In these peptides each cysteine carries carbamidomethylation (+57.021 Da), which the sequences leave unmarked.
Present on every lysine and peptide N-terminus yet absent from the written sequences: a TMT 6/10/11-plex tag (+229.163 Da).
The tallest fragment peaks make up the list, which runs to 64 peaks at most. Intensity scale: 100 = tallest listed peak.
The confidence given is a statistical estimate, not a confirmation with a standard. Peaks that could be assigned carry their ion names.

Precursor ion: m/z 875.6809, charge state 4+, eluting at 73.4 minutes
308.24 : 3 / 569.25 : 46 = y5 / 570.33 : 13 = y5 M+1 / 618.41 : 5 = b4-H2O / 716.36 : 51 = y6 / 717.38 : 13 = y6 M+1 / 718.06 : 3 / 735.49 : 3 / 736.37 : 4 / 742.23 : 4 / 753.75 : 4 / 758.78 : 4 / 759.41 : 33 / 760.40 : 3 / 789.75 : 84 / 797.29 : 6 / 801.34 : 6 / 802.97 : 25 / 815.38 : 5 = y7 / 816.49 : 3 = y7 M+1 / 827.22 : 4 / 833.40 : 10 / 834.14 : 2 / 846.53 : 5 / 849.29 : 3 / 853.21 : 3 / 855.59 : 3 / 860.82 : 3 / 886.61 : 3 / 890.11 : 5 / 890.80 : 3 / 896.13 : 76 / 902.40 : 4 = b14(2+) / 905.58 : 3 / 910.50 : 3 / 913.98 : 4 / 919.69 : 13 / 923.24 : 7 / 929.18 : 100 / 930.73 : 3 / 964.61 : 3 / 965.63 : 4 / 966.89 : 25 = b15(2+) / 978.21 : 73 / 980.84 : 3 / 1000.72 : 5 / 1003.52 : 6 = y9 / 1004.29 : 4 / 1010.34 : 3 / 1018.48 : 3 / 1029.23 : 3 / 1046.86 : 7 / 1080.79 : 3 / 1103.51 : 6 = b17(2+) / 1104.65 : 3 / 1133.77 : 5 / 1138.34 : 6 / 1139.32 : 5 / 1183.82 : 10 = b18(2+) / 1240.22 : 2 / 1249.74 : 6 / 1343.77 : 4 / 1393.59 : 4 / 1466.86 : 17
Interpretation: VPLPPELVEQFGHMQCNCMMGVFPPISR
P(correct): 90%
Not ruled out: none
Modifications: only the fixed ones | Calculated mass: 3498.6946 Da | Mass error: -0.0 ppm | Share of listed intensity explained: 24% | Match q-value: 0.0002 | Protein match: Nuclear pore complex protein Nup155 (NUP155, O75694) | Residues: 87-114 | Taxon: Homo sapiens | Residues the ladder does not order: V1-M14, C16-N17, M20-G21, P24-R28

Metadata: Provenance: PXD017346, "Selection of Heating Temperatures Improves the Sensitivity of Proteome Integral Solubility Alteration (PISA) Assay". Sample from Homo sapiens. Experimental condition: material: cell line lysate. Enzyme: trypsin. Acquisition: CID on Orbitrap Fusion. MS2 resolution: low (0.5 m/z tolerance).